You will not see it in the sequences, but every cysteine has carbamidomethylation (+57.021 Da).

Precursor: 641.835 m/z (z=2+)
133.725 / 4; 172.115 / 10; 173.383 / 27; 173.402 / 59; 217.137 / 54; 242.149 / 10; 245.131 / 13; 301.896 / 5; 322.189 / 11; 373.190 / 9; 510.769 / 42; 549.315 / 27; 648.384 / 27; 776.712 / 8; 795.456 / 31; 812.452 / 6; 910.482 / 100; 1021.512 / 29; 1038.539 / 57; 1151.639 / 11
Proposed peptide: MLQN(deam)FVNIFR [very strong]
Chemical formula: C59H91N15O15S
Calculated monoisotopic mass: 1281.6540 Da
Protein: Protein translocase subunit SecY (secY, A0A0D8FYR4)
Position in protein: 1-10
Taxon: Ferrimicrobium acidiphilum
Order not shown by the fragments: N7-I8, F9-R10
Ion assignments: 322.189 = y2 | 549.315 = y4 | 648.384 = y5 | 795.456 = y6 | 910.482 = y7 | 1038.539 = y8 | 1151.639 = y9 | 245.131 = b2 | 373.190 = b3 | 1021.512 = y8-NH3 | 217.137 = a2 | 242.149 = LQ internal

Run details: The sample was prepared from Ferrimicrobium acidiphilum DSM 19497. The sample was digested using trypsin. The peptide ions were fragmented by HCD; the mass spectrometer was Orbitrap Fusion.